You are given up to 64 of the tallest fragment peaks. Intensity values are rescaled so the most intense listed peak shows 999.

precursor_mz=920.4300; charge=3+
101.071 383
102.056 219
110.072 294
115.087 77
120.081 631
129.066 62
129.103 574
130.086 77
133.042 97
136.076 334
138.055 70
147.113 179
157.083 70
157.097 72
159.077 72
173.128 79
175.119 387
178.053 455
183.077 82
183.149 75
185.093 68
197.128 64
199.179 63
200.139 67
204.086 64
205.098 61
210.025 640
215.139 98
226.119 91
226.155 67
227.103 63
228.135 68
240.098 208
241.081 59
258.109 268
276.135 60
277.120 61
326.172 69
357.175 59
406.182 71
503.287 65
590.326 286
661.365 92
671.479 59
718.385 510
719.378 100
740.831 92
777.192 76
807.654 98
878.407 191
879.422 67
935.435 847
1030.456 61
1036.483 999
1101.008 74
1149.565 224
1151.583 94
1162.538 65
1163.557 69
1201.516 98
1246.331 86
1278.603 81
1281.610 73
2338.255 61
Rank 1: LNKGEGFSDQFEQEITGC[Carbamidomethyl]GASSGALR isolated at M+1
ID confidence: probable
Mods: carbamidomethylation on C18; Bonds covered: 11 of 25; Species: Homo sapiens; Order not fixed by the main ion series: L1-N2, K3-Q13, S22-L25
Assigned peaks:
1036.483 y11
935.435 y10
120.081 F immonium
718.385 y8
175.119 y1
101.071 Q immonium
590.326 y6
258.109 EQ internal
1149.565 y12
102.056 E immonium
240.098 EQ-H2O internal
878.407 y9
215.139 IT internal
133.042 C(cam) immonium
661.365 y7
740.831 b13++
1278.603 y13
159.077 TG internal
228.135 b2
200.139 a2
503.287 y5
197.128 IT-H2O internal
129.066 GA internal
205.098 GF internal
277.120 FE internal
276.135 QF internal

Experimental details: The sample is from Homo sapiens. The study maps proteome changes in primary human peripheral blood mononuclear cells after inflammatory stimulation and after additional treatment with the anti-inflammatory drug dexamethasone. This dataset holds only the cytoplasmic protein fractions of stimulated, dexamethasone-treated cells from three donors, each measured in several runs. Recorded for this sample: material: peripheral blood mononuclear cells; treatment: inflammatory stimulation plus dexamethasone; extract: cytoplasmic proteins. The proteins underwent trypsin digestion. Fragmentation used: HCD.